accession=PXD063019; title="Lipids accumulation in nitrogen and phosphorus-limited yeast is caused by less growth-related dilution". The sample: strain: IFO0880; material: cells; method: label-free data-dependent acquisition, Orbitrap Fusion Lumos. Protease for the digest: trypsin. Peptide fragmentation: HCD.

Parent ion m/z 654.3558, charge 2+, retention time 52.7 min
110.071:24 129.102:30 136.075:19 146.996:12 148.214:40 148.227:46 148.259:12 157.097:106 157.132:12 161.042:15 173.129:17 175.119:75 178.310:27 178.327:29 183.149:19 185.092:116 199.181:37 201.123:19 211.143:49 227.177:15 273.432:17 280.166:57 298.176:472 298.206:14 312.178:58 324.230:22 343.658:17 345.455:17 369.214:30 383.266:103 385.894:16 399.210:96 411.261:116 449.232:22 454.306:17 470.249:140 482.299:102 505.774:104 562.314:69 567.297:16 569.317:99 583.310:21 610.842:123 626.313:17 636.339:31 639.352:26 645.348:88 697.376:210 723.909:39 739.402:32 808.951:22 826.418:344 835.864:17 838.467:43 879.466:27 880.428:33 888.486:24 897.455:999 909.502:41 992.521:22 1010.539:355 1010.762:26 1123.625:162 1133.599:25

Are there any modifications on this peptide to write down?
No modification to report.

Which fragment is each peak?
110.07 (imm(H)); 157.10 (a2+); 175.12 (y1+); 183.15 (int PL-CO); 185.09 (b2+); 199.18 (int LI-CO); 211.14 (int PL); 227.18 (int LI); 280.17 (b3-H2O+); 298.18 (b3+); 312.18 (y2+); 324.23 (int PLI); 383.27 (a4+); 399.21 (y3+); 411.26 (b4+); 449.23 (y8++); 454.31 (a5+); 470.25 (y4+); 482.30 (b5+); 505.77 (y9++); 562.31 (y10++); 567.30 (b11++); 569.32 (y5+); 610.84 (y11++); 645.35 (precursor-H2O++); 697.38 (y6+); 739.40 (b7+); 826.42 (y7+); 838.47 (b8+); 880.43 (y8-NH3+); 897.46 (y8+); 909.50 (b9+); 992.52 (y9-H2O+); 1010.54 (y9+); 1123.63 (y10+); 1133.60 (b11+)

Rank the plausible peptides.
SPLIAEQVASHR
Match confidence: 99%

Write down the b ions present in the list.
b2, b3, b4, b5, b7, b8, b9 and b11.

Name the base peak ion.
m/z 897.455 is y8+: the last 8 residues (AEQVASHR), charge 1+.

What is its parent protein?
RHTO0S02e06084g1_1 (RHTO0S_02e06084g, A0A061APR7, Rhodotorula toruloides), residues 212 to 223 (not unique: other genes encoding it, 2).